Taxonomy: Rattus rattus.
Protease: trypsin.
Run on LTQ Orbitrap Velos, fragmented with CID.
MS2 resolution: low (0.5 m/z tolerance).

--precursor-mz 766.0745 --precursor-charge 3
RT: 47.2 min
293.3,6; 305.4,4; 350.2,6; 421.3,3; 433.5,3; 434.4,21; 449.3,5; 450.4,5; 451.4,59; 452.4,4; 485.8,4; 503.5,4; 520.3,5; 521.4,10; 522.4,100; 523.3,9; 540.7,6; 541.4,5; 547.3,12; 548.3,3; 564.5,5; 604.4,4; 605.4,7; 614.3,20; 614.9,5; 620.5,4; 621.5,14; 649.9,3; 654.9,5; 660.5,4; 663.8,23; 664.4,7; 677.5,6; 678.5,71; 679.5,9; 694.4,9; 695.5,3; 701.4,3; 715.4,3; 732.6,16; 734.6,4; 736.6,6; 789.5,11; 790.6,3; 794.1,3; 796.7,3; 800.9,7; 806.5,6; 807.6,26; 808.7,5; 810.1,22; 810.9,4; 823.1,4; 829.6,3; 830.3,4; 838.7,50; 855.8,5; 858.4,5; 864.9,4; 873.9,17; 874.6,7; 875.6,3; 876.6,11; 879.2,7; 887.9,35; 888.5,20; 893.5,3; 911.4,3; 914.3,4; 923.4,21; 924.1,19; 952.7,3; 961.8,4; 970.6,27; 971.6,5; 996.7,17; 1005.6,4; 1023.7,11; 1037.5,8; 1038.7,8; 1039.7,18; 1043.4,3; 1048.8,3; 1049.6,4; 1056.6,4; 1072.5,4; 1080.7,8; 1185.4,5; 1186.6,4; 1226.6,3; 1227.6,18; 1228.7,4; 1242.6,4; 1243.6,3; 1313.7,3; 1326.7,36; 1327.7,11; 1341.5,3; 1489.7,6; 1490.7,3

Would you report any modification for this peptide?
Yes, this peptide carries an iTRAQ 8-plex tag on the N-terminus, oxidation on M9 and an iTRAQ 8-plex tag on K16.

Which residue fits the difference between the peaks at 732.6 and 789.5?
Here the gap is 56.9, a match for glycine (G) with its residue mass of 57.0.

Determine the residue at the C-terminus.
Lysine, symbol K.

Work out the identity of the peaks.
{"451.4": "y_1", "522.4": "y_2", "621.5": "y_3", "678.5": "y_4", "807.6": "y_5", "970.6": "y_6", "434.4": "b_1", "547.3": "b_2", "604.4": "b_3", "732.6": "b_4", "789.5": "b_5", "876.6": "b_6", "1023.7": "b_7", "1080.7": "b_8", "1227.6": "b_9", "614.3": "b_9++", "1326.7": "b_10", "663.8": "b_10++", "1489.7": "b_11", "810.1": "b_12++", "838.7": "b_13++", "887.9": "b_14++", "660.5": "y_4-H2O", "1005.6": "b_7-H2O", "452.4": "y_1 isotope", "523.3": "y_2 isotope", "548.3": "b_2 isotope", "679.5": "y_4 isotope", "808.7": "y_5 isotope", "971.6": "y_6 isotope", "1228.7": "b_9 isotope", "1327.7": "b_10 isotope", "1490.7": "b_11 isotope"}

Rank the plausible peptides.
(itraq8)-ELGQGSFGM(ox)VYEGVAK(itraq8)
How sure: 99%

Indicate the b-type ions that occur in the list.
b1, b2, b3, b4, b5, b6, b7, b8, b9, b10, b11, b12, b13 and b14.

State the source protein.
Insulin-like growth factor 1 receptor (Igf1r, P24062, Rattus norvegicus), residues 1005 to 1020.

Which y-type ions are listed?
y1, y2, y3, y4, y5 and y6.